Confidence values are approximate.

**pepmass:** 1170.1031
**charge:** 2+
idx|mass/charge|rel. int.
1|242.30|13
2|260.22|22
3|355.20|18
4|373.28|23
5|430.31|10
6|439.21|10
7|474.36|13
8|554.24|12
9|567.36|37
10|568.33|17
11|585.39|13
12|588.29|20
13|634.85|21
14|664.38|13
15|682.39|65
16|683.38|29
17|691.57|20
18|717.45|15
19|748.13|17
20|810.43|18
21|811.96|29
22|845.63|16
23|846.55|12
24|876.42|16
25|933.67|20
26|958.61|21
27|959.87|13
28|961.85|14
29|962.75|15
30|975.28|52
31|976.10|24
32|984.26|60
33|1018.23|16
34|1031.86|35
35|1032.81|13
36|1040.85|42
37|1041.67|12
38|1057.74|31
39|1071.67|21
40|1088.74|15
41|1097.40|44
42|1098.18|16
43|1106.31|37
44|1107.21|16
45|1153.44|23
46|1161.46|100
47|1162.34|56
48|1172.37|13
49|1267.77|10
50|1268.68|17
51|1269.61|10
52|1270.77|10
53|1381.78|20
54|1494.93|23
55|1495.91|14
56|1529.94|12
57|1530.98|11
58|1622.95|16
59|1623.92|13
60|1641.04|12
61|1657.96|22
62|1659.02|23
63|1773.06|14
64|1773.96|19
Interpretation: KPFGHN(+0.98)QSQQDILQENTILK
Assignment confidence: 95%
Modified residues: deamidation on N6
Molecular formula: C102H163N29O34
Precursor mass error: -0.0 ppm
Measured neutral mass: 2338.192 Da
Residues the ladder does not order: F3-G4, S8-D11, T17-I18, L19-K20
Annotation: 260.22 y2, 474.36 y4, 588.29 y5, 717.45 y6, 845.63 y7, 958.61 y8, 1071.67 y9, 1529.94 y13, 1657.96 y14, 1773.06 y15, 1057.74 y18++, 1106.31 y19++, 430.31 b4, 567.36 b5, 682.39 b6, 810.43 b7, 1268.68 b11, 634.85 b11++, 1381.78 b12, 691.57 b12++, 1494.93 b13, 748.13 b13++, 1622.95 b14, 811.96 b14++, 876.42 b15++, 933.67 b16++, 1040.85 b18++, 242.30 y2-H2O, 355.20 b3-H2O, 664.38 b6-H2O, 373.28 b3 or y3, 975.28 y17-H2O++ or b17-H2O++, 984.26 y17++ or b17++, 1097.40 b19++ or y19-H2O++, 1161.46 p-H2O++, 568.33 b5 M+1, 683.38 b6 M+1, 1269.61 b11 M+1, 1495.91 b13 M+1, 1530.98 y13 M+1, 1623.92 b14 M+1, 1659.02 y14 M+1

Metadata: Sample from Homo sapiens. Protease: trypsin. MS instrument: Orbitrap Fusion Lumos. Fragments were measured at unit resolution, so match them within 0.5 m/z.